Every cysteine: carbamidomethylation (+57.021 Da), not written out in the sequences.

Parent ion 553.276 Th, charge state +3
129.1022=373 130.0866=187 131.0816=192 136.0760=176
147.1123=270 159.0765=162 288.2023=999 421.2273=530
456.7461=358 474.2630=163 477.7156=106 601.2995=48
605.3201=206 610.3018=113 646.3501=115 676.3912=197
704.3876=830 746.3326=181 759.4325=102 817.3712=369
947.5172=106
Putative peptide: RWYVVHAYSGYEK [confident]
PTMs: none
Calculated mass: 1656.8049 Da
Intensity explained: 68%
Bonds covered: 6 of 12
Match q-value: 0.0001
Source protein: Transcription termination/antitermination protein NusG (nusG, Q88QP6)
Observed mass: 1656.806 Da
Residues the ladder does not order: R1-V4, Y8-G10, Y11-E12
Assignments:
y1-H2O: 129.1022
y1-NH3: 130.0866
Y immonium: 136.0760
y1: 147.1123
b6++: 421.2273
b7++: 456.7461
y8++: 477.7156
b10-H2O++: 601.2995
b4: 605.3201
b10++: 610.3018
a5: 676.3912
b5: 704.3876
y6: 746.3326
y7: 817.3712

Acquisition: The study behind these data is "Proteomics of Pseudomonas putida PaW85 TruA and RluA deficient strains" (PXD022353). Species sampled: Pseudomonas putida KT2440. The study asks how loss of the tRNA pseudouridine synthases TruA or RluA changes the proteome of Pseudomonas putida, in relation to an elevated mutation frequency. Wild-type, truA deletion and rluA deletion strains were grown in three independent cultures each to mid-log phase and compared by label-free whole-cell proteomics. Experimental condition: strain: PaW85 (KT2440 isogenic); material: whole cells; genotype: truA deletion; medium: M9 glucose + casamino acids; time: mid-log phase. Protease: trypsin. Instrument for these spectra: LTQ Orbitrap XL.